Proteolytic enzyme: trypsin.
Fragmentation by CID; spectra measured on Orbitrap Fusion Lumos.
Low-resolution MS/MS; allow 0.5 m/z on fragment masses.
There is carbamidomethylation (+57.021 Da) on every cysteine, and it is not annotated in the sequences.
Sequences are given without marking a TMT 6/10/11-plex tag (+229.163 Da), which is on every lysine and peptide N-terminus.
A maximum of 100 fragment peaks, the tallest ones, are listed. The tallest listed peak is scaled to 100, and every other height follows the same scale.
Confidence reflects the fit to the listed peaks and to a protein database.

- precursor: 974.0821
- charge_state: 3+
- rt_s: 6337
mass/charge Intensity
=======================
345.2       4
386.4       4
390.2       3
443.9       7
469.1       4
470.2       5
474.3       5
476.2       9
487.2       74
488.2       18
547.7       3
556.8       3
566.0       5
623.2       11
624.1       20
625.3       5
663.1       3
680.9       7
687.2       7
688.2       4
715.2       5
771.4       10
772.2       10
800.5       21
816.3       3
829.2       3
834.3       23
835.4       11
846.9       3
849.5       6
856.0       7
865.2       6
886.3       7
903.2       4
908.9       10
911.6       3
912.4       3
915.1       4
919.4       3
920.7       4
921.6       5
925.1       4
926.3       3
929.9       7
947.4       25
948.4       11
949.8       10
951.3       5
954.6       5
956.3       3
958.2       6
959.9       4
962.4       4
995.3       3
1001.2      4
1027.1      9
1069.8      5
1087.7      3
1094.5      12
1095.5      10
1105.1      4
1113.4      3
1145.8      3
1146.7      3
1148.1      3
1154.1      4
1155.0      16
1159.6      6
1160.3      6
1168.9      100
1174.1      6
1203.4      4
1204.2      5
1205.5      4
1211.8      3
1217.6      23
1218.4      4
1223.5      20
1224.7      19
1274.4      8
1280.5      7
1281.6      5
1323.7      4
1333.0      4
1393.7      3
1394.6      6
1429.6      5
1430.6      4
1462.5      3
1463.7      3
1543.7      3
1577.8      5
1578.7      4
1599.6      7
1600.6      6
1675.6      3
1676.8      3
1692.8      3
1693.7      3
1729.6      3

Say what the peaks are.
b1 345.2, y3 390.2, y4-NH3 470.2, b2 476.2, y4 487.2, y4 13C 488.2, y10 2+ 623.2, y5 624.1, y5 13C 625.3, y11 2+ 680.9, y6 771.4, y14-H3PO4 2+ 800.5, b6 834.3, b6 13C 835.4, b14-H3PO4 2+ 846.9, y7 886.3, b7 947.4, b7 13C 948.4, b8 1094.5, b8 13C 1095.5, y9-NH3 1113.4, b19-H3PO4 2+ 1168.9, y21-H3PO4 2+ 1174.1, b19 2+ 1217.6, b9 or y21 2+ 1223.5, b10 1280.5, b10 13C 1281.6, b11 1393.7, y12-H3PO4 1429.6, y12-H3PO4 13C 1430.6, b13-H3PO4 1577.8, b13-H3PO4 13C 1578.7, y14-H3PO4 1599.6, y14-H3PO4 13C 1600.6, b13 1675.6, b13 13C 1676.8, b14-H3PO4 1692.8, b14-H3PO4 13C 1693.7

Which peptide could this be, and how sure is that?
DMPGGFLFEGLS[+79.9663]DDEDDFHPNTR, 0.99

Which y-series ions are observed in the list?
y3, y4, y5, y6, y7, y10 and y11.

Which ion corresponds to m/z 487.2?
m/z 487.2 is y4: the last 4 residues (PNTR), charge 1+.